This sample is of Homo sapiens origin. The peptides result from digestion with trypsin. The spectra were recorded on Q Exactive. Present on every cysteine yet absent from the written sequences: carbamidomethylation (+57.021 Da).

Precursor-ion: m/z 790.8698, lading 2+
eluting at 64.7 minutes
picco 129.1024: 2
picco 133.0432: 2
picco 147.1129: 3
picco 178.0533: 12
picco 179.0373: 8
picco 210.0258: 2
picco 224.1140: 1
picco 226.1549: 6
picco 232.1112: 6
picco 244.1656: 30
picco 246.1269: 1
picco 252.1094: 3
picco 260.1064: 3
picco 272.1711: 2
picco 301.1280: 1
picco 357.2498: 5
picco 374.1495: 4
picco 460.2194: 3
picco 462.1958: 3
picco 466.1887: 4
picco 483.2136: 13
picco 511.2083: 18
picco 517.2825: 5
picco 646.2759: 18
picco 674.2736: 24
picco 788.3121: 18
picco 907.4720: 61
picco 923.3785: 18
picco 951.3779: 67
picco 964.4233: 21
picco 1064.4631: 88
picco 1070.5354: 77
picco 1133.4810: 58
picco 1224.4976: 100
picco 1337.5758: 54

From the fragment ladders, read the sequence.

The 2+ precursor ion, m/z 790.8698, has neutral mass 1579.725 Da.

y ions: C-terminus first, starting mass water plus a proton (19.018):
y1 147.1129: +128.0951 = K
y2 244.1656: +97.0527 = P
y3 357.2498: +113.0842 = L/I
y4 517.2825: +160.0327 = C(+57.02)
y ion 907.4720: +390.1895 = a gap of unknown composition
y ion 1070.5354: +163.0634 = Y
Delta mass, final y ion to intact peptide (MH+): 510.20 = a gap of unknown composition

b-ion ladder, read starting at the N-terminus, from a single proton (1.007):
b2 260.1064: +259.0991 = a gap, perhaps C(+57.02) + V, or M + Q
b3 374.1495: +114.0431 = N
b4 511.2083: +137.0588 = H
b5 674.2736: +163.0653 = Y
b ion 788.3121: +114.0385 = perhaps N, or G + G
b ion 951.3779: +163.0658 = Y
b ion 1064.4631: +113.0852 = L/I
b ion 1224.4976: +160.0345 = C(+57.02)
b ion 1337.5758: +113.0782 = L/I
Mass difference, last b ion to MH+ minus H2O: 225.15 = a gap, perhaps K + P

These singly charged ions give only part of the sequence: (259.0991 Da)NHY(114.0385 Da)YLCLPK. L stands for leucine or isoleucine, which have the same mass.

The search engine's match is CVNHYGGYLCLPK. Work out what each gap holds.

259.0991: C[Carbamidomethyl]V, 259.099 by calculation
114.0385: GG, 114.043 by calculation
Whole peptide: calculated 1579.728 Da, measured 1579.725.

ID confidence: confident
Explained peaks: 129.1024 (y1-H2O), 133.0432 (a1), 147.1129 (y1), 224.1140 (NH-CO internal), 226.1549 (y2-H2O), 232.1112 (a2), 244.1656 (y2), 252.1094 (NH internal), 260.1064 (b2), 301.1280 (HY internal), 357.2498 (y3), 374.1495 (b3), 483.2136 (a4), 511.2083 (b4), 517.2825 (y4), 646.2759 (a5), 674.2736 (b5), 788.3121 (b7), 907.4720 (y8), 923.3785 (a8), 951.3779 (b8), 1064.4631 (b9), 1070.5354 (y9), 1224.4976 (b10), 1337.5758 (b11)